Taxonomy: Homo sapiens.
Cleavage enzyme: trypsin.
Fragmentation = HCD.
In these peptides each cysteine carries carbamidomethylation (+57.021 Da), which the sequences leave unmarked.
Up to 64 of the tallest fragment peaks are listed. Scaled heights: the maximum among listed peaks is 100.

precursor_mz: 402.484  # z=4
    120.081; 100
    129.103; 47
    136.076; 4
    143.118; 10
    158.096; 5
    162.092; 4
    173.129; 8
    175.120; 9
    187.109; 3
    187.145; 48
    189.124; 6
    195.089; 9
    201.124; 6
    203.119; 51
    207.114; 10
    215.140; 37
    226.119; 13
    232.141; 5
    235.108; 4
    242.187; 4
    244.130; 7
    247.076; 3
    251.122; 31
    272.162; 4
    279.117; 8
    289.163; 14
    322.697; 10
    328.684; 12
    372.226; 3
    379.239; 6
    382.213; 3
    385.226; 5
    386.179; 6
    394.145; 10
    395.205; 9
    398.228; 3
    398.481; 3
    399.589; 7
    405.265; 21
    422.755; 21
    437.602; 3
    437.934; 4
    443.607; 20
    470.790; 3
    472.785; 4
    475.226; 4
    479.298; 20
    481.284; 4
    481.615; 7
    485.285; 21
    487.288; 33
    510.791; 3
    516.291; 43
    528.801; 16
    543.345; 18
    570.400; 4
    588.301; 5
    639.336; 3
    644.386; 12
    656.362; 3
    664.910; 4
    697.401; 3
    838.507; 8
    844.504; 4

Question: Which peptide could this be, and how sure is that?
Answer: FMDKKLSLKLNGGR
ID confidence: confident

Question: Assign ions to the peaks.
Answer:
175.120: y1
232.141: y2
289.163: y3
516.291: y5
644.386: y6
322.697: y6²⁺
379.239: y7²⁺
844.504: y8
422.755: y8²⁺
479.298: y9²⁺
543.345: y10²⁺
405.265: y11³⁺
664.910: y12²⁺
443.607: y12³⁺
487.288: y13³⁺
279.117: b2
394.145: b3
382.213: b6²⁺
386.179: y4-NH3
251.122: a2
398.228: prec-NH3⁴⁺
173.129: internal-LS-CO
201.124: internal-LS
242.187: internal-KL
244.130: internal-DK
247.076: internal-MD
372.226: internal-DKK
120.081: Imm-F
398.481: prec-NH3⁴⁺ 13C

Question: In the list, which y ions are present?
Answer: y1, y2, y3, y5, y6, y7, y8, y9, y10, y11, y12 and y13.